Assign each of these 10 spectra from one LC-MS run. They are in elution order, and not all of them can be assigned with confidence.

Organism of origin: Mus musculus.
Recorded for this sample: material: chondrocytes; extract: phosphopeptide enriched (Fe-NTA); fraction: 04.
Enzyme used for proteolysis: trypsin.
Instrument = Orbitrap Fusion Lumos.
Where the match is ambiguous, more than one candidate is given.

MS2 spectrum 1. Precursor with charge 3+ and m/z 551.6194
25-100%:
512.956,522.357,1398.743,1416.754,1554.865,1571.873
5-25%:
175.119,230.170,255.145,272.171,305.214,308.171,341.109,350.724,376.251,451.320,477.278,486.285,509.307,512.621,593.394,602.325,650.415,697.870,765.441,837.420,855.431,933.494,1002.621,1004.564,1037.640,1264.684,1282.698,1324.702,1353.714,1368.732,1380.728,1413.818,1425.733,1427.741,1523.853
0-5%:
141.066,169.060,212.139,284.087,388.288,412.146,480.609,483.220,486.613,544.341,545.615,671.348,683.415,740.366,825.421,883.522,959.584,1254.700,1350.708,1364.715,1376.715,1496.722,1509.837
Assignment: [+304.2071]-APARPSS[+79.9663]ASATPR 90%; [+304.2071]-APARPS[+79.9663]SASATPR 5%
The doubt is over which residue is modified.
Assignments (best match):
mz,ion
175.119,y1
272.171,y2
602.325,y6
376.251,b1
544.341,b3
350.724,b4^2+
255.145,y2-NH3
671.348,y7-H3PO4
855.431,y9-H3PO4
683.415,b4-NH3
477.278,b7-H3PO4^2+
545.615,precursor-H2O^3+
305.214,tag ion

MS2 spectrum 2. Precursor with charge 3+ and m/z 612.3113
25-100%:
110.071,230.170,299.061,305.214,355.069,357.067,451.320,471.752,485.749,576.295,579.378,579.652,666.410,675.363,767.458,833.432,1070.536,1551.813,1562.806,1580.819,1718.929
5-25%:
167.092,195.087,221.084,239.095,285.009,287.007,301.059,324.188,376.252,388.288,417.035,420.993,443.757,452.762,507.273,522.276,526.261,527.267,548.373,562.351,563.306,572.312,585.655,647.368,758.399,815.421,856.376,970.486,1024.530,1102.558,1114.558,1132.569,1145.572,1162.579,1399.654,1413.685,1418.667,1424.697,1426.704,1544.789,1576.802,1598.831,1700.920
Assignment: [+304.2071]-SDS[+79.9663]VTGHTSQK[+304.2071] 95%
Assignments:
mz,ion
451.320,y1
579.378,y2
666.410,y3
767.458,y4
452.762,y5^2+
507.273,b2
562.351,y2-NH3
443.757,y5-H2O^2+
576.295,b3-H3PO4
675.363,b4-H3PO4
856.376,b5-H2O
833.432,b6-H3PO4
970.486,b7-H3PO4
485.749,b7-H3PO4^2+
579.652,precursor-H3PO4^3+
110.071,imm H
305.214,tag ion

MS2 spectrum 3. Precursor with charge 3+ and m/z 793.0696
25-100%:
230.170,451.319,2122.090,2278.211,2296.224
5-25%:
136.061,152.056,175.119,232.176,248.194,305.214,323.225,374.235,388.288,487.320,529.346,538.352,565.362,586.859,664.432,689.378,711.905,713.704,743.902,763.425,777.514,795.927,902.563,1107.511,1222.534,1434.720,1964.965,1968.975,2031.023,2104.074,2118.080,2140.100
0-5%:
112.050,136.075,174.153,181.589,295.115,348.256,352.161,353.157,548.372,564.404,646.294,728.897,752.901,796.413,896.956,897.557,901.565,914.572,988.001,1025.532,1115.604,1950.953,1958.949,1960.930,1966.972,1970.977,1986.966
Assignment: [+304.2071]-S[+79.9663]LSDSESDDSK[+304.2071]SK[+304.2071] 95%
Assignments:
mz,ion
451.319,y1
538.352,y2
529.346,y4^2+
586.859,y5^2+
795.927,y9^2+
896.956,y11^2+
743.902,y8-NH3^2+
487.320,b2-H3PO4
689.378,b4-H3PO4
1107.511,b8-H3PO4
1222.534,b9-H3PO4
305.214,tag ion

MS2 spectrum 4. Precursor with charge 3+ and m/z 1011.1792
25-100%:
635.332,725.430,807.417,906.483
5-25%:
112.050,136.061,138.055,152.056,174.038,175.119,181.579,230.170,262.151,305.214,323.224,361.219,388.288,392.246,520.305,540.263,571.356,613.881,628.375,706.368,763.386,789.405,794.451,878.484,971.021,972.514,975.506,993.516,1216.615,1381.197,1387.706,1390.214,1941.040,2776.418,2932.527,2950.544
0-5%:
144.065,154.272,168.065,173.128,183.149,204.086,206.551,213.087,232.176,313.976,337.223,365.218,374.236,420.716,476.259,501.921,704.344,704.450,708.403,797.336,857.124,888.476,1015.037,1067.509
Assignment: [+304.2071]-SQDATVSPGSEQSEK[+304.2071]S[+79.9663]PGPIVSR 99%
Assignments:
mz,ion
175.119,y1
262.151,y2
361.219,y3
571.356,y5
628.375,y6
725.430,y7
392.246,b1
520.305,b2
635.332,b3
706.368,b4
807.417,b5
906.483,b6
993.516,b7
708.403,y7-NH3
794.451,y8-H3PO4
613.881,y9-H3PO4^2+
1941.040,y16-H3PO4
971.021,y16-H3PO4^2+
789.405,b5-H2O
888.476,b6-H2O
975.506,b7-H2O
1216.615,b10-H2O
878.484,a6
365.218,internal PGPI
305.214,tag ion

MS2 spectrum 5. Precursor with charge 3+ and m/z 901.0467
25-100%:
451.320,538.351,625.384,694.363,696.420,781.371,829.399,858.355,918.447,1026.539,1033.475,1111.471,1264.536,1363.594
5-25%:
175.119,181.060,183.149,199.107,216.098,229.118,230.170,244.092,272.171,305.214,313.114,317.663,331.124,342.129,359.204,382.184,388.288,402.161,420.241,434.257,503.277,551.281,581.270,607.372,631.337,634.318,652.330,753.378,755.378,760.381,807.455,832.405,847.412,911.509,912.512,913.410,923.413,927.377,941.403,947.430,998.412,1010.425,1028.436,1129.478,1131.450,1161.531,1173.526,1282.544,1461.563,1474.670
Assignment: [+304.2071]-DMTEC[+57.0215]STPLPEDC[+57.0215]S[+79.9663]PTHSPR 98%
Assignments:
mz,ion
175.119,y1
272.171,y2
359.204,y3
694.363,y6
420.241,b1
551.281,b2
652.330,b3
781.371,b4
941.403,b5
1028.436,b6
1129.478,b7
923.413,y8-H3PO4
1264.536,y11-H3PO4
1474.670,y13-H3PO4
634.318,b3-H2O
1010.425,b6-H2O
1111.471,b7-H2O
753.378,a4
913.410,a5
342.129,internal PED
305.214,tag ion

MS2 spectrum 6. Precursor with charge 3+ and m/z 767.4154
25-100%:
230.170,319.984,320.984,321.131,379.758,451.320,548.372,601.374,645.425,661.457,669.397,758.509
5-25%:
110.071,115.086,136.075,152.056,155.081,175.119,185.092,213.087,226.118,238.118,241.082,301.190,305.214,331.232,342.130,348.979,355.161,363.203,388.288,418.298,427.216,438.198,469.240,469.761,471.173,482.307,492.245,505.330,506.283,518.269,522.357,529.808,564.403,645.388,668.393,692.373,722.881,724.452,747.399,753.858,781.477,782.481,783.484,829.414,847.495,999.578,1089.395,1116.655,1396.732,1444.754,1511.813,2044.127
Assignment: [+304.2071]-RAS[+79.9663]PGLSMPSSSPPIK[+304.2071] 90%
Assignments:
mz,ion
451.320,y1
564.403,y2
661.457,y3
331.232,y3^2+
758.509,y4
379.758,y4^2+
1116.655,y8
427.216,b5^2+
601.374,b3-H3PO4
301.190,b3-H3PO4^2+
518.269,b7-H2O^2+
1444.754,b12-H3PO4
722.881,b12-H3PO4^2+
305.214,tag ion

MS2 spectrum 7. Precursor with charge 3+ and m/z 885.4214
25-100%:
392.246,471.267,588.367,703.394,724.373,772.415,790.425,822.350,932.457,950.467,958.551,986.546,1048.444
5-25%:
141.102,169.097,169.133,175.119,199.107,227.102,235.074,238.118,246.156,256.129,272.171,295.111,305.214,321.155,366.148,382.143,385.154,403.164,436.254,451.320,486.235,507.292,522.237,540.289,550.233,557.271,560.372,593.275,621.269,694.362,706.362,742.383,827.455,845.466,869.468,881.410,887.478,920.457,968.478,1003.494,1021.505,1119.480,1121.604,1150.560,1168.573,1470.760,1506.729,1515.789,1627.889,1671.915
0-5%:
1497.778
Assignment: [+304.2071]-SPVDSPVPASM[+15.9949]FAPEPSS[+79.9663]PGAAR 98%
Assignments:
mz,ion
175.119,y1
246.156,y2
471.267,y5
822.350,y8
1048.444,y10
1119.480,y11
392.246,b1
588.367,b3
703.394,b4
790.425,b5
887.478,b6
986.546,b7
540.289,y6-H3PO4
724.373,y8-H3PO4
403.164,y8-NH3^2+
950.467,y10-H3PO4
1021.505,y11-H3PO4
1168.573,y12-H3PO4
772.415,b5-H2O
869.468,b6-H2O
560.372,a3
958.551,a7
141.102,internal PA-CO
169.097,internal PA
199.107,internal PE-CO
227.102,internal PE
235.074,internal SM[+15.9949]
238.118,internal PAS-H2O
256.129,internal PAS
295.111,internal M[+15.9949]F
366.148,internal M[+15.9949]FA
382.143,internal SM[+15.9949]F
550.233,internal PASM[+15.9949]F
621.269,internal PASM[+15.9949]FA
305.214,tag ion

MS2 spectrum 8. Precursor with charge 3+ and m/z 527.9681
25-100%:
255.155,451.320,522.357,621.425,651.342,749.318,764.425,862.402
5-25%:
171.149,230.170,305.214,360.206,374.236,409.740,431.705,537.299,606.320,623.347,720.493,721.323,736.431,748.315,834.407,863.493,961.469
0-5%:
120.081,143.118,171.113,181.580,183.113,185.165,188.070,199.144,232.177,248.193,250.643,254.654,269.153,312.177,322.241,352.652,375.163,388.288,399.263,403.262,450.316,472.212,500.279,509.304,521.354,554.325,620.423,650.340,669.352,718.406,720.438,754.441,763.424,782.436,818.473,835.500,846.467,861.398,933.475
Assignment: [+304.2071]-S[+79.9663]YNLVVAK[+304.2071] 99%
Assignments:
mz,ion
451.320,y1
522.357,y2
621.425,y3
720.493,y4
472.212,b1
749.318,b3
862.402,b4
961.469,b5
537.299,b2-H3PO4
651.342,b3-H3PO4
764.425,b4-H3PO4
863.493,b5-H3PO4
721.323,a3
834.407,a4
933.475,a5
143.118,internal VA-CO
171.113,internal VA
171.149,internal VV-CO
199.144,internal VV
305.214,tag ion

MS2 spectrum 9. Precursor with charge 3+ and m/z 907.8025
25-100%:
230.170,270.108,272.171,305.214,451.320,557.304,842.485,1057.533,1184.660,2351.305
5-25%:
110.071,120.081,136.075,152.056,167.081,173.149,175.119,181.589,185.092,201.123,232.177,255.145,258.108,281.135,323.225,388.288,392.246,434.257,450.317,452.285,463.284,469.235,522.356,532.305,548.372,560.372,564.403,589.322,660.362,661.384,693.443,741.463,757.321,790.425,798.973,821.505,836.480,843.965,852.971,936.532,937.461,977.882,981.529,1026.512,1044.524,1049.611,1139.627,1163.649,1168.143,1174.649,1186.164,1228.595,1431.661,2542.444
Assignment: [+304.2071]-SAS[+79.9663]QS[+79.9663]SLDK[+304.2071]LDQELK[+304.2071] 50%; [+304.2071]-SAS[+79.9663]QSS[+79.9663]LDK[+304.2071]LDQELK[+304.2071] 40%; [+304.2071]-SASQS[+79.9663]S[+79.9663]LDK[+304.2071]LDQELK[+304.2071] 5%
The doubt is over which residue is modified.
Assignments (best match):
mz,ion
451.320,y1
564.403,y2
693.443,y3
821.505,y4
936.532,y5
1049.611,y6
741.463,y7^2+
798.973,y8^2+
392.246,b1
463.284,b2
532.305,b3-H3PO4
660.362,b4-H3PO4
305.214,tag ion

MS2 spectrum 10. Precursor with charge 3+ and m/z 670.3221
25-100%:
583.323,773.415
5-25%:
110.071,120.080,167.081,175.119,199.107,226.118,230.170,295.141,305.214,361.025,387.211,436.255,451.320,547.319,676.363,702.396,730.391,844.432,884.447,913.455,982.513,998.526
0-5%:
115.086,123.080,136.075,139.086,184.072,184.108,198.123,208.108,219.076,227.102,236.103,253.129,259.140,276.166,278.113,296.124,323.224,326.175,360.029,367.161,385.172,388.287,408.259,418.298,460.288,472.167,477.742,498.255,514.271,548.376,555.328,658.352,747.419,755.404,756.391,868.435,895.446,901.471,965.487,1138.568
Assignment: [+304.2071]-MFFNS[+79.9663]PQPESAITR 99%
Assignments:
mz,ion
175.119,y1
276.166,y2
460.288,y4
547.319,y5
676.363,y6
773.415,y7
387.211,y7^2+
901.471,y8
998.526,y9
436.255,b1
583.323,b2
730.391,b3
844.432,b4
259.140,y2-NH3
658.352,y6-H2O
755.404,y7-H2O
756.391,y7-NH3
884.447,y8-NH3
913.455,b5-H3PO4
1138.568,b7-H3PO4
408.259,a1
555.328,a2
702.396,a3
198.123,internal PQ-CO
199.107,internal PE-CO
226.118,internal PQ
227.102,internal PE
385.172,internal PESA
498.255,internal PESAI
120.080,imm F
305.214,tag ion